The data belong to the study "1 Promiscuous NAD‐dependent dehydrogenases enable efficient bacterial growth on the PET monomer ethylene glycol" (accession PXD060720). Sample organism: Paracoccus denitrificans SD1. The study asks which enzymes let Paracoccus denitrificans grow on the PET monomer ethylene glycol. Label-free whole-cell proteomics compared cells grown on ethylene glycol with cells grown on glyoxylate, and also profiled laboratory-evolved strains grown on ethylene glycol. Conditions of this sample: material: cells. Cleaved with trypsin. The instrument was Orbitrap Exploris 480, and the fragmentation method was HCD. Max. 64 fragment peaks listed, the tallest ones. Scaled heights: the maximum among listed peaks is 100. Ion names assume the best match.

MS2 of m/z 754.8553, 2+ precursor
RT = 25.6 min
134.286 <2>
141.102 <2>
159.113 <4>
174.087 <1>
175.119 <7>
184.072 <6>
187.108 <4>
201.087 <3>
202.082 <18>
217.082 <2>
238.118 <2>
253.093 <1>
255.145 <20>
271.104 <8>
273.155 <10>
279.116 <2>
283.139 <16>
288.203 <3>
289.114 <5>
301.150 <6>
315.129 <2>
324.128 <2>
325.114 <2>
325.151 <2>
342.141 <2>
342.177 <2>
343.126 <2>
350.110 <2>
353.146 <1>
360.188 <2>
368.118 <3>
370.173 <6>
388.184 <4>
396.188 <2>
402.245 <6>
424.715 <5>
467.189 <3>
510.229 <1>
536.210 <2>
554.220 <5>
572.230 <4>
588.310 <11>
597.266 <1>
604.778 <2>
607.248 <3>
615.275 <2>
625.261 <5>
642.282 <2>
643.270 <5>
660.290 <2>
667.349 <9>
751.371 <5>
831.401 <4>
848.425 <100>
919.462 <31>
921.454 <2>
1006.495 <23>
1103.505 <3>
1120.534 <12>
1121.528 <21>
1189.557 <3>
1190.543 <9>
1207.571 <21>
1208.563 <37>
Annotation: y1 (175.12); y2 (288.20); y3 (402.25); y5 (588.31); y6 (751.37); y7 (848.43); y7^2 (424.72); y8 (919.46); y9 (1006.50); y10 (1120.53); y11 (1207.57); b3 (202.08); b4 (301.15); b5 (388.18); b8 (660.29); y7-NH3 (831.40); y10-NH3 (1103.51); y11-H2O (1189.56); y11-NH3 (1190.54); b3-H2O (184.07); b4-H2O (283.14); b5-H2O (370.17); b7-NH3 (572.23); b8-H2O (642.28); b8-NH3 (643.27); a3 (174.09); a4 (273.16); a5 (360.19); internal-SV-CO (159.11); internal-SV (187.11); internal-SNS-H2O (271.10); internal-SNS (289.11); y10+i (1121.53)
Possible peptides:
#1 GGSVSNSAPYGENIR via the M+1 peak, 85%
#2 GGSVSN[+0.9840]SAPYGENIR, 5%
Elemental formula: C62H98N20O24
Matched intensity: 74%
Backbone bonds with an ion: 11 of 14
Protein match: Ribulose-phosphate 3-epimerase (rpe, A1B565)
Location: 219-233
Species: Paracoccus denitrificans
Neutral mass: 1507.696 Da (M+1 peak)
Stretches of unproven order: G1-S3, G11-E12